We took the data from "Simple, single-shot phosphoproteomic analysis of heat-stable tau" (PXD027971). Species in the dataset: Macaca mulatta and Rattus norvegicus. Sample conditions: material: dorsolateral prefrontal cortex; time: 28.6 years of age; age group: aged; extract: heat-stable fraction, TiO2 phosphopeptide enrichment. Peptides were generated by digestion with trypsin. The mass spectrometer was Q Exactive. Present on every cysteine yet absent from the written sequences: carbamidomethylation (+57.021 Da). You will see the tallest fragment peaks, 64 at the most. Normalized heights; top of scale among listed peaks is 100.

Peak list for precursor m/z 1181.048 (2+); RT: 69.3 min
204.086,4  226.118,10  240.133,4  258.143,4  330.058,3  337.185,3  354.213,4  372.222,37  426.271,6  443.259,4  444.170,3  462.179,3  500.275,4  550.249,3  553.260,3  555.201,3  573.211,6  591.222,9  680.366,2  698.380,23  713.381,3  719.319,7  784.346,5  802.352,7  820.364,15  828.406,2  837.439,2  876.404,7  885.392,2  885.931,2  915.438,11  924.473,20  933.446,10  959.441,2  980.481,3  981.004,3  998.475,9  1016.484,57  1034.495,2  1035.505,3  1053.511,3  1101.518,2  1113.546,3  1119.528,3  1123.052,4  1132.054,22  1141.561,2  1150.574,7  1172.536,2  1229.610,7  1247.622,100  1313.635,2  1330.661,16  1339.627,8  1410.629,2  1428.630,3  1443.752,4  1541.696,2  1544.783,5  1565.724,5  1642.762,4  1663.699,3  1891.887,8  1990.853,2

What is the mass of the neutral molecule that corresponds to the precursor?
2360.081 Da, found by subtracting 1.00728 from the m/z and multiplying the difference by 2.

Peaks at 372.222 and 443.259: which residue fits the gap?
Gap 71.037: alanine (A), residue mass 71.037.

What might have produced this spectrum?
- TSDSAEKTIT(+79.97)PPEPEPTGAPQK: 0.99

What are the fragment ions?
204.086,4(?)  226.118,10(int PQ)  240.133,4(?)  258.143,4(y2-NH3)  330.058,3(?)  337.185,3(?)  354.213,4(y3-H2O)  372.222,37(y3)  426.271,6(?)  443.259,4(y4)  444.170,3(b5-H2O)  462.179,3(b5)  500.275,4(y5)  550.249,3(int PPEPE)  553.260,3(int PEPTGA)  555.201,3(?)  573.211,6(b6-H2O)  591.222,9(b6)  680.366,2(y7-H2O)  698.380,23(y7)  713.381,3(?)  719.319,7(b7)  784.346,5(?)  802.352,7(b8-H2O)  820.364,15(b8)  828.406,2(?)  837.439,2(?)  876.404,7(?)  885.392,2(?)  885.931,2(y16^2)  915.438,11(b9-H2O)  924.473,20(y9)  933.446,10(b9)  959.441,2(?)  980.481,3(?)  981.004,3(?)  998.475,9(?)  1016.484,57(b10-H3PO4)  1034.495,2(?)  1035.505,3(y10-H2O)  1053.511,3(y10)  1101.518,2(?)  1113.546,3(b11-H3PO4)  1119.528,3(?)  1123.052,4(?)  1132.054,22(precursor-H3PO4^2)  1141.561,2(?)  1150.574,7(y11)  1172.536,2(precursor-NH3^2)  1229.610,7(y12-H2O)  1247.622,100(y12)  1313.635,2(?)  1330.661,16(y13-H3PO4)  1339.627,8(b13-H3PO4)  1410.629,2(y13-H2O)  1428.630,3(y13)  1443.752,4(y14-H3PO4)  1541.696,2(?)  1544.783,5(y15-H3PO4)  1565.724,5(b15-H3PO4)  1642.762,4(y15)  1663.699,3(b15)  1891.887,8(b19-H3PO4)  1990.853,2(?)

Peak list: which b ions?
b5, b6, b7, b8, b9 and b15.

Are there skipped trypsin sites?
Total missed: 1 (after K7).

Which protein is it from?
Brain enriched myelin associated protein 1 (BCAS1, A0A5F8A9E1, Macaca mulatta), residues 518 to 539 (other genes whose proteins hold it: 1).